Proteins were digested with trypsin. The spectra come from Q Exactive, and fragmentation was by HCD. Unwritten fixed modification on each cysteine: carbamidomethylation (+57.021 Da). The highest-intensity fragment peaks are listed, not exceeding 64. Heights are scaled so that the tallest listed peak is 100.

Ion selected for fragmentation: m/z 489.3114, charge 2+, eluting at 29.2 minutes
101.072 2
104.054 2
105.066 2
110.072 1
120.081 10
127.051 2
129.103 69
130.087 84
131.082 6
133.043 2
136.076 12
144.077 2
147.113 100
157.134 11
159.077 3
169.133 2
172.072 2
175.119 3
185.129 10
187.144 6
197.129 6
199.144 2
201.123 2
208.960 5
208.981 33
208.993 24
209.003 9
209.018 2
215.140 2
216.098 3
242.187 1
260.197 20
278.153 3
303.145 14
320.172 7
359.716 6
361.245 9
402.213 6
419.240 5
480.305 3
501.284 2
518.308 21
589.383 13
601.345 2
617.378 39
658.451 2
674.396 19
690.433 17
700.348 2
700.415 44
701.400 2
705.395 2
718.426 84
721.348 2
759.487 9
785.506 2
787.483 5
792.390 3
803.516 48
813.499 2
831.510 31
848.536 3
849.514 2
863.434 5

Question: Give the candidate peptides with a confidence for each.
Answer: YRVVVTIK [confident]

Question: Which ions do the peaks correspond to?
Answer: y1-H2O 129.103, y1-NH3 130.087, imm(Y) 136.076, y1 147.113, TI-CO internal 187.144, TI-H2O internal 197.129, VV internal 199.144, VT internal 201.123, TI internal 215.140, y2-H2O 242.187, y2 260.197, b2-NH3 303.145, b2 320.172, b6++ 359.716, y3 361.245, b3-NH3 402.213, b3 419.240, precursor-H2O++ 480.305, b4-NH3 501.284, b4 518.308, a5 589.383, b5 617.378, y6 658.451, a6 690.433, b6-H2O 700.415, b6-NH3 701.400, b6 718.426, a7 803.516, b7-H2O 813.499, b7 831.510

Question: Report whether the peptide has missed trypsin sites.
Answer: 1 altogether: after R2.

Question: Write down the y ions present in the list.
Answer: y1, y2, y3 and y6.

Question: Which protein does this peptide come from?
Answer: VWFA domain-containing protein (A0A1I8JFZ9), residues 889 to 896 (shared; other genes: 14).